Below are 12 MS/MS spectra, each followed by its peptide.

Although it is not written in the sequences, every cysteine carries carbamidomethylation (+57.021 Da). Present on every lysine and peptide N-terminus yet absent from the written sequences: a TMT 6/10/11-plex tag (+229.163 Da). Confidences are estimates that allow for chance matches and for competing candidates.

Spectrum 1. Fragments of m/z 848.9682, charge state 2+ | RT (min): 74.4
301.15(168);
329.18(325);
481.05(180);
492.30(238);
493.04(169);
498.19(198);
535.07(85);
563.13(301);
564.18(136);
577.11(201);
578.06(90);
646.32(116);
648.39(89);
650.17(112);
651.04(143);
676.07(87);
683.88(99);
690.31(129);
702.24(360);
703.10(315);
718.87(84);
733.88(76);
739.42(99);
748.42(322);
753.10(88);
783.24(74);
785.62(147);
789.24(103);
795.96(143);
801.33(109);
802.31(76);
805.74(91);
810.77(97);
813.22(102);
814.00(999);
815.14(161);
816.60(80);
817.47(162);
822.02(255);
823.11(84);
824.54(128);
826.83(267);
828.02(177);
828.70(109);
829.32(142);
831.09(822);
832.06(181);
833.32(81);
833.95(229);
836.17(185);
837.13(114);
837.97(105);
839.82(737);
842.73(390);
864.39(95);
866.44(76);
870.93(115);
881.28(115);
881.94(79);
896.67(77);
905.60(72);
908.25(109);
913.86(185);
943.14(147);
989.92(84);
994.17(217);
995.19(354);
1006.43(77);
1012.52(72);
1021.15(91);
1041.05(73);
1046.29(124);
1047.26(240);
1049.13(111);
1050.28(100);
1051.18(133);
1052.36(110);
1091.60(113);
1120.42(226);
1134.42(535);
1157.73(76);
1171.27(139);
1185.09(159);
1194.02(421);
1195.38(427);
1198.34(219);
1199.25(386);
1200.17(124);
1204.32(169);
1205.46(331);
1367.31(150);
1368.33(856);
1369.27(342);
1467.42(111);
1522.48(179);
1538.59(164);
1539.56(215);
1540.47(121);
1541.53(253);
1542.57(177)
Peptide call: VYASGGTEGFPLLR picked at isotope +1 (firm, 99%)
PTMs: only the fixed ones
Elemental formula: C75[13C]4H123N18[15N]O22
Explained intensity: 21%
Backbone bonds with an ion: 8 of 13
From protein: AP-4 complex accessory subunit RUSC1 (Rusc1, Q8BG26)
Observed mass: 1695.922 Da (M+1 peak)
Peak annotations:
a1	301.15
b1	329.18
y4-NH3	481.05
b2	492.30
y4	498.19
a3	535.07
b3	563.13
b3 iso1	564.18
b4	650.17
y6	702.24
y7	831.09
y7 iso1	832.06
b8	994.17
y10	1046.29
b9	1051.18
b9 iso1	1052.36
b10	1198.34
y12	1204.32

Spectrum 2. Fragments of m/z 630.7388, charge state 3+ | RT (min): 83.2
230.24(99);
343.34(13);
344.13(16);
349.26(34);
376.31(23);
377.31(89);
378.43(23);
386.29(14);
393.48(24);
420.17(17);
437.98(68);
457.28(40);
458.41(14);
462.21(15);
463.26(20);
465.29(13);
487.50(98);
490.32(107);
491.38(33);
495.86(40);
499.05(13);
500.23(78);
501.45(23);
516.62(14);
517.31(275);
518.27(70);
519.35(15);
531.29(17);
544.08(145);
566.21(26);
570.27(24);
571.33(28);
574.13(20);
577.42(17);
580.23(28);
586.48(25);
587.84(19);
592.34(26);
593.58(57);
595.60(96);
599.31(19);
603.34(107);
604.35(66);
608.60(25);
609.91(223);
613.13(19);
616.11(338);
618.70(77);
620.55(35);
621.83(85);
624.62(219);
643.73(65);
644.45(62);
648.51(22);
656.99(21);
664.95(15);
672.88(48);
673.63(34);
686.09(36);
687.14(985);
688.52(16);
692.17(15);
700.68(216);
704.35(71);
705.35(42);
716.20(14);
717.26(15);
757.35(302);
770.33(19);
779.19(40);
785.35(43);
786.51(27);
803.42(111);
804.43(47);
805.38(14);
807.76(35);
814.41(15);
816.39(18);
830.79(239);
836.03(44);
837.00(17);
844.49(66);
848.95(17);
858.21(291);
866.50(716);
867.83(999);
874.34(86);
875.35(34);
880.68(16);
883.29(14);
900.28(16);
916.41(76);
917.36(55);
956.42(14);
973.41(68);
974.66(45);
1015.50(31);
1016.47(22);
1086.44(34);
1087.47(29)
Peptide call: FLLTVLVKPSGTR picked at isotope +1 (firm, 99%)
PTMs: only the fixed ones
Elemental formula: C83[13C]8H155N19[15N]2O21
Explained intensity: 44%
Backbone bonds with an ion: 10 of 12
From protein: Coxsackievirus and adenovirus receptor homolog (Cxadr, P97792)
Observed mass: 1889.195 Da (M+1 peak)
Peak annotations:
a1	349.26
b1	377.31
b1 iso1	378.43
y7(2+)	487.50
b2	490.32
b2 iso1	491.38
y5	517.31
y5 iso1	518.27
y8(2+)	544.08
b3	603.34
parent-H2O(3+)	624.62
b8(2+)	687.14
y11(2+)	700.68
b4	704.35
b4 iso1	705.35
y12(2+)	757.35
b10(2+)	779.19
b5	803.42
b5 iso1	804.43
b12(2+)	858.21
y6	874.34
y6 iso1	875.35
b6	916.41
b6 iso1	917.36
y7	973.41
b7	1015.50
b7 iso1	1016.47

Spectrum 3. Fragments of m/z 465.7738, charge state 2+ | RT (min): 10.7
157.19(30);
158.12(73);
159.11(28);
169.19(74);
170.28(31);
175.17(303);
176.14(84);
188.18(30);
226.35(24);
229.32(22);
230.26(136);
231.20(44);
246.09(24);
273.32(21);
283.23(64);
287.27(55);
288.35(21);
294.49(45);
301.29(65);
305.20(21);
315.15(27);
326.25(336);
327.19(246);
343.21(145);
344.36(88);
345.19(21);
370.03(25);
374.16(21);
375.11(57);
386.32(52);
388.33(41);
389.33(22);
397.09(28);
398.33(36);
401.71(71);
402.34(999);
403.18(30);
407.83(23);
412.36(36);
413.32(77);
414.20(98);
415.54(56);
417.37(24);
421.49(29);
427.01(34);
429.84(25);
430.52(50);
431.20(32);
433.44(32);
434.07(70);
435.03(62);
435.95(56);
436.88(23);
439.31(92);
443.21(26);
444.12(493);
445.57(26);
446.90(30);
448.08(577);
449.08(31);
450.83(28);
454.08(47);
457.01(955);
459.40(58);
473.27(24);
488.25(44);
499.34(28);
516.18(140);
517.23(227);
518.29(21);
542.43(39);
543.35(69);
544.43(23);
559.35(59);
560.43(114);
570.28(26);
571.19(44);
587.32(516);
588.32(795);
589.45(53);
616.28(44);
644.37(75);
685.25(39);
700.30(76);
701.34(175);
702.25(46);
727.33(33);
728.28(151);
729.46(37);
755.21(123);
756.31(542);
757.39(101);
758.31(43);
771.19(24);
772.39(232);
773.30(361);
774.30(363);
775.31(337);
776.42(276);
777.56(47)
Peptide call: GTQAPAR picked at isotope +1 (firm, 99%)
PTMs: only the fixed ones
Elemental formula: C36[13C]4H69N12[15N]O12
Explained intensity: 13%
Backbone bonds with an ion: 6 of 6
From protein: Isoform 4 of Mitochondrial adenyl nucleotide antiporter SLC25A25 (Slc25a25, A2ASZ8-4)
Observed mass: 929.533 Da (M+1 peak)
Peak annotations:
y1	175.17
y2	246.09
b1	287.27
y3	343.21
b2	388.33
y4	414.20
a3	488.25
b3-NH3	499.34
b3	516.18
b4-NH3	570.28
b4	587.32
b6	755.21

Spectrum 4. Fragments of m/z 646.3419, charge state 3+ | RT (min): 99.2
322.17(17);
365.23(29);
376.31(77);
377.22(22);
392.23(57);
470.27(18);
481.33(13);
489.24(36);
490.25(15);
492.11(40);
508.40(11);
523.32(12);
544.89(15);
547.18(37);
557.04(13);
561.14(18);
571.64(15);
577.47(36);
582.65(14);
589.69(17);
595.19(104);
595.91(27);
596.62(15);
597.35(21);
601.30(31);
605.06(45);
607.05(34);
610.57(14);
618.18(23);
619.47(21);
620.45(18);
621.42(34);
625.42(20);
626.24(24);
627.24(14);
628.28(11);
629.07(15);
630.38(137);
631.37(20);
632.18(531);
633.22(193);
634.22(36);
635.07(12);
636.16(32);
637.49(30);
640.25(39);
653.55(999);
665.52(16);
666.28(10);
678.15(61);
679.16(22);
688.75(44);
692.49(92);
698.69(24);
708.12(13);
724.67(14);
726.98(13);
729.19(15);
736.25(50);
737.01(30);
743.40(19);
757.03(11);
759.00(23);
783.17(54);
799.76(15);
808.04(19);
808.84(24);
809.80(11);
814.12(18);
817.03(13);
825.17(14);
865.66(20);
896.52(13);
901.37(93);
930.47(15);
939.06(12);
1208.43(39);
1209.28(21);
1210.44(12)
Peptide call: FLAAPPN[Deamidated]GNFADAVFR (good, 90%)
PTMs: deamidation on N7
Elemental formula: C88[13C]4H134N21[15N]O24
Mass error: -0.4 ppm
Explained intensity: 55%
Backbone bonds with an ion: 6 of 15
From protein: DnaJ heat shock protein family (Hsp40) member C13 (Dnajc13, D4AFX7)
Observed mass: 1936.004 Da
Peak annotations:
y4	492.11
y5	607.05
b10(2+)	630.38
b4	632.18
b4 iso1	633.22
y12(2+)	653.55
y6	678.15
y6 iso1	679.16
y13(2+)	688.75
y11	1208.43
y11 iso1	1209.28

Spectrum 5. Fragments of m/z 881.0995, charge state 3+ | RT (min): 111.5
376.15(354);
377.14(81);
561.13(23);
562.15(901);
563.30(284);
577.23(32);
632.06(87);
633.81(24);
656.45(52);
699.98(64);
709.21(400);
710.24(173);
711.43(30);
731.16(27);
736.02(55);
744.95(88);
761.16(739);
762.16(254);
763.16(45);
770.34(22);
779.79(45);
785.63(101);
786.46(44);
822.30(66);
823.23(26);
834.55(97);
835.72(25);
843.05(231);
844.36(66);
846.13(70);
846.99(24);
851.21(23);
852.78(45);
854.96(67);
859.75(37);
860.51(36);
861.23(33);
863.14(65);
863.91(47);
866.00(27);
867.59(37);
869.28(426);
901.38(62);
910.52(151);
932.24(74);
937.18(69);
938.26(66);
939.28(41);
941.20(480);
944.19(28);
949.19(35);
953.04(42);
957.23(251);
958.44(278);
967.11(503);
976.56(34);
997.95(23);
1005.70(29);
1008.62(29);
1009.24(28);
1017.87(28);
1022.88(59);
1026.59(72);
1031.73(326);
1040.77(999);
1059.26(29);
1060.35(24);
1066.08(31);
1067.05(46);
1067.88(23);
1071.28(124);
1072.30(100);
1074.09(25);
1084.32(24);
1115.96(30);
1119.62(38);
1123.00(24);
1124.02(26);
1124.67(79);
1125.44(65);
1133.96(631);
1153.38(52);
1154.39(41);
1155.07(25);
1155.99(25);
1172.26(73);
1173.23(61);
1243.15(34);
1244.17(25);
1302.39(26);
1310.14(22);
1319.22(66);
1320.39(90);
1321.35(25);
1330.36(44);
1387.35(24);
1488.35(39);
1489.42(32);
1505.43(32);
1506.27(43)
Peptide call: ESWEPVNN[Deamidated]GSGTSEDLFWK (good, 85%); or ESWEPVN[Deamidated]NGSGTSEDLFWK (speculative, 10%)
These differ only in where the modification sits.
PTMs: deamidation on N8
Elemental formula: C113[13C]8H175N25[15N]2O39
Mass error: +0.6 ppm
Explained intensity: 66%
Backbone bonds with an ion: 11 of 18
From protein: Ca2+-dependent secretion activator (Cadps, A0A286YE00)
Observed mass: 2640.277 Da
Peak annotations (best match):
y1	376.15
y1 iso1	377.14
y2	562.15
y2 iso1	563.30
b3	632.06
y3	709.21
y3 iso1	710.24
b12(2+)	744.95
b4	761.16
b4 iso1	762.16
y12(2+)	785.63
y4	822.30
y4 iso1	823.23
y13-NH3(2+)	834.55
y13(2+)	843.05
b15(2+)	910.52
y15(2+)	941.20
b6	957.23
b16(2+)	967.11
b17(2+)	1040.77
b7	1071.28
b7 iso1	1072.30
b18(2+)	1133.96
y7	1153.38
y7 iso1	1154.39
b10	1330.36
b11	1387.35
b12	1488.35
b12 iso1	1489.42

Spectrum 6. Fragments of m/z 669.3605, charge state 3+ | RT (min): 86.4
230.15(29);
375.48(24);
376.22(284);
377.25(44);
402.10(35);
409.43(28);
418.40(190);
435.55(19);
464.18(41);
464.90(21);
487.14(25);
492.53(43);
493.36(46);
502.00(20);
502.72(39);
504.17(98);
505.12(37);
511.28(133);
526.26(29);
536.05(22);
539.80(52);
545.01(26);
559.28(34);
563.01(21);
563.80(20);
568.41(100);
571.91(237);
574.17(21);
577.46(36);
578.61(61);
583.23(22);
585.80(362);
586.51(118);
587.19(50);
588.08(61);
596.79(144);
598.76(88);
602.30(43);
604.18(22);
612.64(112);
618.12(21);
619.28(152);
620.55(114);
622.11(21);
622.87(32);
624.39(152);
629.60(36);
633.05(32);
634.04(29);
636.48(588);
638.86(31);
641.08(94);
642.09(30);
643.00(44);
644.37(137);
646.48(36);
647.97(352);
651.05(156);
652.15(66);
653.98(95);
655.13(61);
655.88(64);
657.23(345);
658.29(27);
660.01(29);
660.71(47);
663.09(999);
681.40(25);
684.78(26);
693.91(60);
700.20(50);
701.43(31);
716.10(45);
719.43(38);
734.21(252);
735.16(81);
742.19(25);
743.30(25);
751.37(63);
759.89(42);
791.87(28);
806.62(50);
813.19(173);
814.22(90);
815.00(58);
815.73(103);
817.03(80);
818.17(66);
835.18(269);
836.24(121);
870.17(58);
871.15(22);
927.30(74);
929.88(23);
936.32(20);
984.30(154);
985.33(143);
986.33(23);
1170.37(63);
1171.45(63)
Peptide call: ELDLLGGGWTDDQK picked at isotope +1 (firm, 99%)
PTMs: only the fixed ones
Elemental formula: C83[13C]8H143N19[15N]2O29
Explained intensity: 49%
Backbone bonds with an ion: 11 of 13
From protein: SH3 domain-binding protein 4 (Sh3bp4, Q921I6)
Observed mass: 2005.060 Da (M+1 peak)
Peak annotations:
y1	376.22
y1 iso1	377.25
y2	504.17
y2 iso1	505.12
y6(2+)	511.28
y8(2+)	568.41
b9(2+)	585.80
b3	587.19
y9(2+)	596.79
y3	619.28
b10(2+)	636.48
y10-H2O(2+)	644.37
parent-H2O(3+)	663.09
b4	700.20
y4	734.21
y4 iso1	735.16
b5	813.19
b5 iso1	814.22
y5	835.18
y5 iso1	836.24
b7	927.30
b8	984.30
b9	1170.37

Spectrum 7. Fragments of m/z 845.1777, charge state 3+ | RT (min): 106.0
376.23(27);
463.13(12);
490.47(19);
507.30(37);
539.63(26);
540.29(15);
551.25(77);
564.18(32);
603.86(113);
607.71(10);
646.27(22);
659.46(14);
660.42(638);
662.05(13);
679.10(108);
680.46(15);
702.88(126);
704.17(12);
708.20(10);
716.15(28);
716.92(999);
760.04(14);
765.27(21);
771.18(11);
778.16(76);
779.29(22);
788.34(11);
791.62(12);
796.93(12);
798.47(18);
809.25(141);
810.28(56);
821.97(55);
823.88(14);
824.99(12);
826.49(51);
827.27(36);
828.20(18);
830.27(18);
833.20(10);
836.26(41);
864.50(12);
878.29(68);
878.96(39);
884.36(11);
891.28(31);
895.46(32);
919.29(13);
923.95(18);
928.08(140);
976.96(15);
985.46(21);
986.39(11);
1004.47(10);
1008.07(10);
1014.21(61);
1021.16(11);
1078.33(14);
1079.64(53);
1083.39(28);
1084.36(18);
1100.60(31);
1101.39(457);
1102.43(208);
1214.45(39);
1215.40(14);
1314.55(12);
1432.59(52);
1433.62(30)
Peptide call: EVLASHLVQLIPILVN[Deamidated]GMK (firm, 98%)
PTMs: deamidation on N16
Elemental formula: C111[13C]8H203N25[15N]2O30S
Mass error: -0.2 ppm
Explained intensity: 73%
Backbone bonds with an ion: 9 of 18
From protein: Transportin-2 (Tnpo2, Q99LG2)
Observed mass: 2532.511 Da
Peak annotations:
b8(2+)	539.63
y8(2+)	551.25
y3	564.18
b9(2+)	603.86
b10(2+)	660.42
y4	679.10
b11(2+)	716.92
b12(2+)	765.27
y5	778.16
y5 iso1	779.29
b13(2+)	821.97
b14(2+)	878.29
y6	891.28
b15(2+)	928.08
b16(2+)	985.46
y8-H2O	1083.39
y8-H2O iso1	1084.36
y8	1101.39
y8 iso1	1102.43
y9	1214.45
y9 iso1	1215.40
b11	1432.59
b11 iso1	1433.62

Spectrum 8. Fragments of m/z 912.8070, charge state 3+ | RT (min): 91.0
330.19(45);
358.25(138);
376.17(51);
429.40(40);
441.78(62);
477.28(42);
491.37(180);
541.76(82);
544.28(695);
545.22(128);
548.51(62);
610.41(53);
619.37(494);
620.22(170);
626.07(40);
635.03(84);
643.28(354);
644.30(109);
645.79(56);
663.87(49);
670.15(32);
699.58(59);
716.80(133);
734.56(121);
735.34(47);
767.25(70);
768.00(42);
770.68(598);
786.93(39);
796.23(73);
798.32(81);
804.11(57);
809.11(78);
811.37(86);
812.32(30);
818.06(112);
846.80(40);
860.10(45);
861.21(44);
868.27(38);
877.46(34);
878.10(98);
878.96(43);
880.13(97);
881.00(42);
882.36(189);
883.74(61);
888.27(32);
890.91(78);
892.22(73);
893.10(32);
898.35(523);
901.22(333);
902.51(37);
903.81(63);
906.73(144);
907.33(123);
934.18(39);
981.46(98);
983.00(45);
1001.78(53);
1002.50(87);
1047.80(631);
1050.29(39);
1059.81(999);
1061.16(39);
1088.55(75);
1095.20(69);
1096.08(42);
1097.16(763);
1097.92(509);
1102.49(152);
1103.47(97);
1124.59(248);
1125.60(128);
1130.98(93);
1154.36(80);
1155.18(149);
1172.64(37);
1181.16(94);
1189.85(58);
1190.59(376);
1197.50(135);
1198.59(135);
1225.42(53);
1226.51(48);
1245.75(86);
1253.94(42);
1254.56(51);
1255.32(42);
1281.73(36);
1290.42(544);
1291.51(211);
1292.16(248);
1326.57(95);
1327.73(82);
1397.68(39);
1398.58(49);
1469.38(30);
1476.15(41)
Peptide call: QADVPAAVTDAAATTPAAEDAATK plus a sodium ion in place of a proton (+21.982 Da), site not determined (good, 90%)
From protein: Neuromodulin (Gap43, P06837)
Observed mass: 2735.399 Da
Peak annotations:
a1	330.19
b1	358.25
y1	376.17
y2	477.28
b8(2+)	491.37
b9(2+)	541.76
b3	544.28
b3 iso1	545.22
y4	619.37
y4 iso1	620.22
b11(2+)	635.03
b4	643.28
b4 iso1	644.30
y11(2+)	663.87
y12(2+)	699.58
y5 or y13(2+)	734.56
y14(2+)	770.68
b6	811.37
b6 iso1	812.32
b17(2+)	890.91
parent-H2O(3+)	906.73
b8	981.46
y20(2+)	1047.80
b20(2+)	1059.81
b21(2+)	1095.20
y21(2+)	1097.16
y9	1124.59
y9 iso1	1125.60
b22(2+)	1130.98
b23(2+) or y23-H2O(2+)	1181.16
y23(2+)	1190.59
b10	1197.50
y11	1326.57
y11 iso1	1327.73
y12	1397.68

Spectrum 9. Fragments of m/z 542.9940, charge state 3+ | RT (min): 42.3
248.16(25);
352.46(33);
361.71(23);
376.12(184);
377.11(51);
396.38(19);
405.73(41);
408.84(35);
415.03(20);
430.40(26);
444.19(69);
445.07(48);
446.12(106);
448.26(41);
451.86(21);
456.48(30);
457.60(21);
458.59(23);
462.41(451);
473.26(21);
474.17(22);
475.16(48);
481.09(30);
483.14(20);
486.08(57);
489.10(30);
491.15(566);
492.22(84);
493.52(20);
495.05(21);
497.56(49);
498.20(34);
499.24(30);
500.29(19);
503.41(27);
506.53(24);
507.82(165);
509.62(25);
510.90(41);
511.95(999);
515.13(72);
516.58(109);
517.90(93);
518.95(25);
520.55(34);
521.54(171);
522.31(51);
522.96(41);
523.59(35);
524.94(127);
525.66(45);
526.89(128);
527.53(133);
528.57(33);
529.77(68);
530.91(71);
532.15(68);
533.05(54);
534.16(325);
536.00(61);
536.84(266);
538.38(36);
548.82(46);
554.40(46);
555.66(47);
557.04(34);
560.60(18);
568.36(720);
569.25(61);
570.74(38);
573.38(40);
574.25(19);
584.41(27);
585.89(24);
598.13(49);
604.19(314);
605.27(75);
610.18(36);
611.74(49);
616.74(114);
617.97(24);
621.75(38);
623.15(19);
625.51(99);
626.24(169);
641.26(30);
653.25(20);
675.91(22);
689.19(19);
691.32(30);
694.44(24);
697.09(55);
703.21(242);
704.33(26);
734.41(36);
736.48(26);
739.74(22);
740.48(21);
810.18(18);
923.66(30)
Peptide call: HQESVLVLDK picked at isotope +1 (firm, 98%)
PTMs: only the fixed ones
Elemental formula: C67[13C]8H126N16[15N]2O21
Explained intensity: 51%
Backbone bonds with an ion: 5 of 9
From protein: Exostosin-2 (Ext2, P70428)
Observed mass: 1625.960 Da (M+1 peak)
Peak annotations:
y1	376.12
y1 iso1	377.11
b6(2+)	462.41
y2	491.15
y2 iso1	492.22
b2	495.05
b7(2+)	511.95
parent-H2O(3+)	536.84
b8(2+)	568.36
y3	604.19
y3 iso1	605.27
b9-H2O(2+)	616.74
b9(2+)	626.24
y4	703.21
y4 iso1	704.33

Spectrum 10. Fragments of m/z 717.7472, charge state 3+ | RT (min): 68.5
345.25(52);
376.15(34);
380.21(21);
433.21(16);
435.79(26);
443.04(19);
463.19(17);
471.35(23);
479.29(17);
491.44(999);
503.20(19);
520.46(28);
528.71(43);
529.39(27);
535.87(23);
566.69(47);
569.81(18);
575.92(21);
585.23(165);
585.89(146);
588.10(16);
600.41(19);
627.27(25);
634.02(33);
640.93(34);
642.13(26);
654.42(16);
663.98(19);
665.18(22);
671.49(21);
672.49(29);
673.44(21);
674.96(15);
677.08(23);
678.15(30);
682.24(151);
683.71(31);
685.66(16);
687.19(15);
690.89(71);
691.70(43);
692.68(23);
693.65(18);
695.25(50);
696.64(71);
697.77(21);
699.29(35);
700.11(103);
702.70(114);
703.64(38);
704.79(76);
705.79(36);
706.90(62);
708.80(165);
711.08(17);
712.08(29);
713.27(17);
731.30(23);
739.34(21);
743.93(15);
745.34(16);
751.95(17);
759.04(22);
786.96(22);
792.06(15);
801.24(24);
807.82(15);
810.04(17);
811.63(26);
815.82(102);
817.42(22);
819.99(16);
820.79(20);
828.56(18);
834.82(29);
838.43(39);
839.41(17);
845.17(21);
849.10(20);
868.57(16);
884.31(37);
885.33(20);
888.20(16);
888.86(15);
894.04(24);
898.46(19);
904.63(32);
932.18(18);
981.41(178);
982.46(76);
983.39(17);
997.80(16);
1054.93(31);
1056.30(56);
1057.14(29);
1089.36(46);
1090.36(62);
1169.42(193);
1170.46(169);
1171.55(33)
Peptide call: GNIINEADIPPPVASGK picked at isotope +1 (firm, 99%)
PTMs: only the fixed ones
Elemental formula: C90[13C]8H162N22[15N]2O29
Explained intensity: 45%
Backbone bonds with an ion: 7 of 16
From protein: Coiled-coil and C2 domain-containing protein 1A (Cc2d1a, Q8K1A6)
Observed mass: 2150.220 Da (M+1 peak)
Peak annotations:
y1	376.15
y8(2+)	491.44
b9(2+)	585.23
b4	627.27
b11(2+)	682.24
b14(2+)	815.82
y7	884.31
y7 iso1	885.33
y8	981.41
y8 iso1	982.46
b8	1056.30
b8 iso1	1057.14
b9	1169.42
b9 iso1	1170.46

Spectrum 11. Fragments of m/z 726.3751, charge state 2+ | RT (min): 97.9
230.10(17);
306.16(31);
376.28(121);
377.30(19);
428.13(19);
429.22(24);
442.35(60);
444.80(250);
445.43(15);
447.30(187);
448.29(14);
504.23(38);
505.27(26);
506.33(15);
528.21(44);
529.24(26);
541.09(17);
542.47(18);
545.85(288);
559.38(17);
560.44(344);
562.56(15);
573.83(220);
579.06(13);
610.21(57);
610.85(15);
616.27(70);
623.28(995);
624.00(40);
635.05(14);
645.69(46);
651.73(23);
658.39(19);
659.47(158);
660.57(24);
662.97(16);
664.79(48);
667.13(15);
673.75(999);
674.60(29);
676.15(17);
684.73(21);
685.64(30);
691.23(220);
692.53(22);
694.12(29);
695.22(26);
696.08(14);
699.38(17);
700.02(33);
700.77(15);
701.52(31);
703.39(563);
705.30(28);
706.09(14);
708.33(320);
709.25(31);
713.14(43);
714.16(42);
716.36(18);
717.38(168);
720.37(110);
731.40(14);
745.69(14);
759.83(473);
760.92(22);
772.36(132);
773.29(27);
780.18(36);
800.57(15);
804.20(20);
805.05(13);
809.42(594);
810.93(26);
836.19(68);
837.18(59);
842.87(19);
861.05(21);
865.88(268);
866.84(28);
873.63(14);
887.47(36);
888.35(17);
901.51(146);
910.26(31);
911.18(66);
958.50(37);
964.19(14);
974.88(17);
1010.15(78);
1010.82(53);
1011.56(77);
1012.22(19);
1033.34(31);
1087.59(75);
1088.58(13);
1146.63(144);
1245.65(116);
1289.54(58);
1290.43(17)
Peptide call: LVSSPCCIVTS (good, 90%)
PTMs: only the fixed ones
Elemental formula: C58[13C]4H107N14[15N]O20S2
Mass error: -0.4 ppm
Explained intensity: 8%
Backbone bonds with an ion: 5 of 10
From protein: Heat shock protein HSP 90-beta (Hsp90ab1, P11499)
Observed mass: 1450.736 Da
Peak annotations:
y3	306.16
b2	442.35
b4	616.27
parent-H2O(2+)	717.38
y7	836.19
b7	1033.34
b8	1146.63
b9	1245.65

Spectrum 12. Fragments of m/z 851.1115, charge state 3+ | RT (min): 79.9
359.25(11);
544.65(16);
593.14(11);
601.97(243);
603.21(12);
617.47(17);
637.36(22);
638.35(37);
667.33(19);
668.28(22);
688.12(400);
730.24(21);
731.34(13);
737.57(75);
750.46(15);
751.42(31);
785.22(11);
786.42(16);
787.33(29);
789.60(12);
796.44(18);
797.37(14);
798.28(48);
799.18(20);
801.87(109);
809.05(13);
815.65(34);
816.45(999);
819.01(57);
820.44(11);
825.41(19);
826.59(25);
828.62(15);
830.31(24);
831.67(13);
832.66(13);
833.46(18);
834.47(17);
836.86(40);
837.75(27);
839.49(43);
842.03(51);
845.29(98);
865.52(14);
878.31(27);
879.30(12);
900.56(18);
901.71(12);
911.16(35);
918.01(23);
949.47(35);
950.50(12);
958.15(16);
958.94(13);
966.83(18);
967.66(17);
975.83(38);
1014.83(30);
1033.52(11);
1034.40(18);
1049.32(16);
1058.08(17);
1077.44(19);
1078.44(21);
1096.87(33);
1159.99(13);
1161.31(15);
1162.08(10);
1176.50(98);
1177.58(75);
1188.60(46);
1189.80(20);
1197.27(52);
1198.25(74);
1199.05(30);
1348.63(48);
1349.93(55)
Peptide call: ELEEKDGDVQAGANLSFNR picked at isotope +1 (firm, 98%)
PTMs: only the fixed ones
Elemental formula: C103[13C]8H178N28[15N]2O38
Explained intensity: 35%
Backbone bonds with an ion: 8 of 18
From protein: Cytoplasmic dynein 1 intermediate chain 1 (Dync1i1, O88485)
Observed mass: 2550.313 Da (M+1 peak)
Peak annotations:
b6(2+) or y15-H2O(3+)	601.97
b8(2+)	688.12
b4	730.24
b9(2+)	737.57
b10(2+)	801.87
b11(2+)	836.86
y8	878.31
y8 iso1	879.30
y15(2+)	911.16
y9	949.47
y9 iso1	950.50
y18(2+)	1096.87
y11	1176.50
y11 iso1	1177.58
b18(2+)	1188.60
y13	1348.63

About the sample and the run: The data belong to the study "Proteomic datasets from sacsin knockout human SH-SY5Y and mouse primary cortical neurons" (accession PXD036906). The sample originates from Mus musculus. The digestion used trypsin. Which fragmentation method? CID. Fragments were measured at unit resolution, so match them within 0.5 m/z.